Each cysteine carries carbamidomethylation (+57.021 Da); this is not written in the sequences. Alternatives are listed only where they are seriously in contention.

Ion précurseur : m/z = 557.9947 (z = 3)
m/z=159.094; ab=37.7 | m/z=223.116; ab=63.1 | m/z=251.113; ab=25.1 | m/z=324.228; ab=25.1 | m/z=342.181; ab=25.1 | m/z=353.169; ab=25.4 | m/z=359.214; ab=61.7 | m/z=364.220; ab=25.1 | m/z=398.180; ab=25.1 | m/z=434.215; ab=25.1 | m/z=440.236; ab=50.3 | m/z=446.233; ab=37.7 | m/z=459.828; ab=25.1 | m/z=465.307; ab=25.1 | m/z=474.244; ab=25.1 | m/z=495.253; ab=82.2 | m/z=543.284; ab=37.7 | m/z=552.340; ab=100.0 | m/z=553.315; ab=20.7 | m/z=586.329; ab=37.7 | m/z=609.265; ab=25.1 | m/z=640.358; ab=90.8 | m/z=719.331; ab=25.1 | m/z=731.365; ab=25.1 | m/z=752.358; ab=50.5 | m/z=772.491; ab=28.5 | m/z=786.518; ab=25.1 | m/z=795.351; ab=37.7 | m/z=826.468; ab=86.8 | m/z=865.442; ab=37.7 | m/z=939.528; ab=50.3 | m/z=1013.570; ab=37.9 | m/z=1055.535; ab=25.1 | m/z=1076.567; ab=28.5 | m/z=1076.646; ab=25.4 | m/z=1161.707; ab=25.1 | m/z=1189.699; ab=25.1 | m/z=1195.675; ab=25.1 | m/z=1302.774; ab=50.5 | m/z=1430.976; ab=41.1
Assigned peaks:
m/z 440.236: y3 +QHR
m/z 553.315: y4 +L
m/z 640.358: y5 +S
m/z 826.468: y7 +SV
m/z 939.528: y8 +L
m/z 1189.699: y10 +LH
m/z 1302.774: y11 +L
m/z 586.329: y10-18^2
Proposed peptide: QLQLLHLSVSLQHR (0.99)
Elemental formula: C74H126N24O20
Share of listed intensity explained: 27%
Residues whose order the peaks leave open: Q1-Q3, L5-H6, S8-V9, Q12-R14

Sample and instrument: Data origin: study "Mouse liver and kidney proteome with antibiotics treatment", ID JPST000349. Species sampled: Mus musculus. Liver and kidney membrane fractions (crude and plasma membrane), digested and analysed on a TripleTOF 5600 in information-dependent acquisition mode. For digestion, trypsin was used. Instrument for these spectra: TripleTOF 5600.